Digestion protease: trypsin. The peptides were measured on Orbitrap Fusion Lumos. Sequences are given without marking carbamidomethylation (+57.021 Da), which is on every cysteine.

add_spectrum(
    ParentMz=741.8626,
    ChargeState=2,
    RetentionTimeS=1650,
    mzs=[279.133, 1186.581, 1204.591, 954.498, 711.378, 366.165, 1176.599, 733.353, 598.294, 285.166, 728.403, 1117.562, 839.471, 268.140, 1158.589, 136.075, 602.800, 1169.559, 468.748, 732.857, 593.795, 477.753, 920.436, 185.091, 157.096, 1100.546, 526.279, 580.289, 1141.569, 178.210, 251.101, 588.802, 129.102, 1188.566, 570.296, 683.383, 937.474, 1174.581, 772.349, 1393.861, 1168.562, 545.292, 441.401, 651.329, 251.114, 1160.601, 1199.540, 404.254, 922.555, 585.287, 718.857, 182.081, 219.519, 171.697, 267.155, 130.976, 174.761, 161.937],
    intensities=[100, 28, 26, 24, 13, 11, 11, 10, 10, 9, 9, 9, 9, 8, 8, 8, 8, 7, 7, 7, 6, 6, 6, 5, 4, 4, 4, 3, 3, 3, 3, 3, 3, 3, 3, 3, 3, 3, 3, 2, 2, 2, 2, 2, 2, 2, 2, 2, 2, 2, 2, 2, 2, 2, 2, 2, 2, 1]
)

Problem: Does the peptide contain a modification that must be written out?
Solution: No.

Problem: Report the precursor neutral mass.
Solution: Take the m/z, subtract 1.00728, multiply what remains by 2, and you get 1481.711 Da.

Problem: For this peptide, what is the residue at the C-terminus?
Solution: That is tyrosine (Y).

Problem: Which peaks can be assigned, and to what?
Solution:
279.133 → y2
1186.581 → b10-H2O
1204.591 → b10
954.498 → b8
711.378 → b6
366.165 → y3
1176.599 → a10
733.353 → precursor-NH3++
598.294 → b5
285.166 → b2
1117.562 → b9
839.471 → b7
268.140 → b2-NH3
136.075 → immonium Y
602.800 → b10++
468.748 → b8-H2O++
732.857 → precursor-H2O++
593.795 → b10-H2O++
477.753 → b8++
185.091 → internal PS
157.096 → internal PS-CO
251.101 → internal YS
570.296 → a5
683.383 → a6
937.474 → b8-NH3
772.349 → y6
651.329 → b11++
182.081 → y1
267.155 → b2-H2O

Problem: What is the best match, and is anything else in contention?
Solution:
#1 QRPSEIKDYSPY, probability 99%

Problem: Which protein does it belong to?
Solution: Keratin, type I cytoskeletal 16 (KRT16, P08779, Homo sapiens), residues 156 to 167.

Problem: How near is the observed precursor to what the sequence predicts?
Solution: The deviation from the calculated m/z of 741.8648 is -3.0 ppm.

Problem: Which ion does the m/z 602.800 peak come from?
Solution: It is b10++ at m/z 602.800: the first 10 residues (QRPSEIKDYS), charge 2+.